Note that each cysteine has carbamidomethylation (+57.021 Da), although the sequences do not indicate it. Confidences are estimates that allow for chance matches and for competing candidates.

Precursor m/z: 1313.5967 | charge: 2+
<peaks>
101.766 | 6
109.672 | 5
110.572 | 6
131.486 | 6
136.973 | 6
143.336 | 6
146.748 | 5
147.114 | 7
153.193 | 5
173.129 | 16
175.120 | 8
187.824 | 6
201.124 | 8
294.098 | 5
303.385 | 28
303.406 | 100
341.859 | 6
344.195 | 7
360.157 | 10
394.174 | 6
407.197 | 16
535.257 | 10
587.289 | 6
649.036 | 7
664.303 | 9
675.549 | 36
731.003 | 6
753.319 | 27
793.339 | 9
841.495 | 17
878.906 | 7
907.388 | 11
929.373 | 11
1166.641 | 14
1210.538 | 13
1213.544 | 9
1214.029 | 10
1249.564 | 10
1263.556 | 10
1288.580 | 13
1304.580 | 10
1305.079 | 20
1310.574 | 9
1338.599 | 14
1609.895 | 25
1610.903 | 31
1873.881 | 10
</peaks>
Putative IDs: {"TVGNPFDLNTEQGPQVNEEQMEK plus a sodium ion in place of a proton (+21.982 Da), site not determined": 0.40}
Observed mass: 2625.179 Da
Annotation:
- y1+, 147.114
- y3+, 407.197
- y4+, 535.257
- y5+, 664.303
- y6+, 793.339
- y7+, 907.388
- y11+, 1288.580
- y16+, 1873.881
- y21++, 1213.544
- b2+, 201.124
- b7+, 753.319
- b11+, 1210.538
- b12+, 1338.599
- a2+, 173.129
- prec-H2O++, 1304.580
- prec-NH3++, 1305.079

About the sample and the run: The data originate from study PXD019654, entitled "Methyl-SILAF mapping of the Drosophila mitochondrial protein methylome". The sample was taken from Drosophila melanogaster. Protease used: trypsin. Fragmentation was carried out by HCD.